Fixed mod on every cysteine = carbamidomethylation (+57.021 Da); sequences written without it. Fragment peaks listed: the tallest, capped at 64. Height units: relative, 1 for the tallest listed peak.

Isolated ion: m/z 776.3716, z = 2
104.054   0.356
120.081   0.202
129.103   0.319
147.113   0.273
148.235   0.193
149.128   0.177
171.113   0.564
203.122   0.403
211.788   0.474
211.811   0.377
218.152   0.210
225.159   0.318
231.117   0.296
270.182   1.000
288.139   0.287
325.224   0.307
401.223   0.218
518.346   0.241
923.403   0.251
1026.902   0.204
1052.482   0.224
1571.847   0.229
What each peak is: 147.113 -> y1 +K, 218.152 -> y2 +A, 923.403 -> y9, 171.113 -> b2 +IG, 270.182 -> b3 +V, 401.223 -> b4 +M, 129.103 -> y1-H2O, 203.122 -> internal VM-CO, 231.117 -> internal VM, 288.139 -> internal GVM, 104.054 -> immonium M, 120.081 -> immonium F
Interpretation: IGVMVEFDGDEAAAK [probable]
Modified residues: none | Molecular formula: C67H106N16O24S | Cleavages seen: 6 of 14 | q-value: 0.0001 | From protein: Elongation factor Ts (tsf, Q0KA17) | Taxon: Cupriavidus necator

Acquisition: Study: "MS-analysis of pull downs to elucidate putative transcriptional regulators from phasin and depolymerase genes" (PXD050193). This one is from Cupriavidus necator H16. Conditions of this sample: strain: Re2058/pCB113 (derived from H16); material: promoter pull-down eluate from crude protein extract; medium: mineral salts medium with canola oil and urea; treatment: promoter DNA pull-down. Digestion enzyme: trypsin. What were the spectra measured on? Q Exactive HF. Charge deconvolution was applied to those fragments whose charge was readable.